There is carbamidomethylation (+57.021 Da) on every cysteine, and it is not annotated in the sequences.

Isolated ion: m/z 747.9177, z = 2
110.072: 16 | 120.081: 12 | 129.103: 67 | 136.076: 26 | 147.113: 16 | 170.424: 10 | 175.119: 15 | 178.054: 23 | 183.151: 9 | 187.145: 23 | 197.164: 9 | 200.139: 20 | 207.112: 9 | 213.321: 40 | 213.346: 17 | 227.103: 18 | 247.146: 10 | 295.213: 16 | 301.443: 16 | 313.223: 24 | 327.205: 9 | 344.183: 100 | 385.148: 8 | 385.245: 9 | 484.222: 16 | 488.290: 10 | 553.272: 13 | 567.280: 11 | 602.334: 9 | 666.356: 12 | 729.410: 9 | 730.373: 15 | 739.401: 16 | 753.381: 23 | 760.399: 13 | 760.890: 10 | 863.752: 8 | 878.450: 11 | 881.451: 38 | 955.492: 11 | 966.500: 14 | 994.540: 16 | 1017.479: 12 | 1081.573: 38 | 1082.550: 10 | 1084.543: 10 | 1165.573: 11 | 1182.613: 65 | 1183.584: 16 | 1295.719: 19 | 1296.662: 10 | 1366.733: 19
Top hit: KAITSLQSLYNTR - 0.99
Modified residues: none | Chemical formula: C65H111N19O21 | Monoisotopic mass: 1493.8202 Da | Error: +0.4 ppm | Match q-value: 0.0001 | Protein match: Carboxypeptidase A1 (cpa5, Q6PHV5) | Location: 335-347 | Observed mass: 1493.821 Da
Fragment matches:
136.076 imm. Y
175.119 y1
200.139 b2
295.213 b3-H2O
313.223 b3
553.272 y4
666.356 y5
739.401 prec-NH3++
753.381 y6
881.451 y7
994.540 y8
1081.573 y9
1165.573 y10-NH3
1182.613 y10
1366.733 y12

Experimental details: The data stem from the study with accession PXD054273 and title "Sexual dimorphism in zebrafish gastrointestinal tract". The biological material was derived from Danio rerio. enzyme=trypsin. Spectra were acquired by HCD fragmentation; the instrument was Q Exactive HF.